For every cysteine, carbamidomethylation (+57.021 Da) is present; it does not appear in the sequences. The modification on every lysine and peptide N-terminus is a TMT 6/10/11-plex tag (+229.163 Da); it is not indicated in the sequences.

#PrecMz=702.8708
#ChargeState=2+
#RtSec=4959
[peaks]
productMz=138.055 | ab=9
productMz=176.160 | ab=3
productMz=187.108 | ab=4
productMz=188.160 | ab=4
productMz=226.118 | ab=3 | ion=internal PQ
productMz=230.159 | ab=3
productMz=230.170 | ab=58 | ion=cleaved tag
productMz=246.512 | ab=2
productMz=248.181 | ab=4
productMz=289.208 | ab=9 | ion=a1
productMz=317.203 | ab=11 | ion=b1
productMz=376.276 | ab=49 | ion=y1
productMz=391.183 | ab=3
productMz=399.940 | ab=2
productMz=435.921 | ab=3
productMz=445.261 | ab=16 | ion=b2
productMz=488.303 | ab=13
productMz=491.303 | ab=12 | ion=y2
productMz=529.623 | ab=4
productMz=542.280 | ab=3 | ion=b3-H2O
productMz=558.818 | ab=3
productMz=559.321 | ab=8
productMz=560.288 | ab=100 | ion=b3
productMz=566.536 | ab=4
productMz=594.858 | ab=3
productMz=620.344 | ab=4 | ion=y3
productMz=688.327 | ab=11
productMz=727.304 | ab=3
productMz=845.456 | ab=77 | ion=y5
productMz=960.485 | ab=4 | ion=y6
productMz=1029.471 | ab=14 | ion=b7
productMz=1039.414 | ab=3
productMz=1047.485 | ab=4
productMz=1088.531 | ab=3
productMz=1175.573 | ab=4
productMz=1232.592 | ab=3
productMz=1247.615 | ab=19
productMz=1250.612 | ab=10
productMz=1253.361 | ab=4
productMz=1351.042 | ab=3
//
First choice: SQDPQEDK - 0.99
Error: -2.0 ppm
Matched intensity: 72%
Protein's organism: Homo sapiens
Neutral mass: 1403.727 Da
Order taken from the database: P4-Q5

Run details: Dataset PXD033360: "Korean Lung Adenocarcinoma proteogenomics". The sample under study is from Homo sapiens. Recorded for this sample: material: lung tissue; clinical group: never-smoker lung adenocarcinoma without EGFR or ALK alteration; extract: tryptic peptides, high-pH reversed-phase fraction, global proteome; fraction: 9. For digestion, trypsin was used. Recorded with HCD fragmentation (instrument: Q Exactive).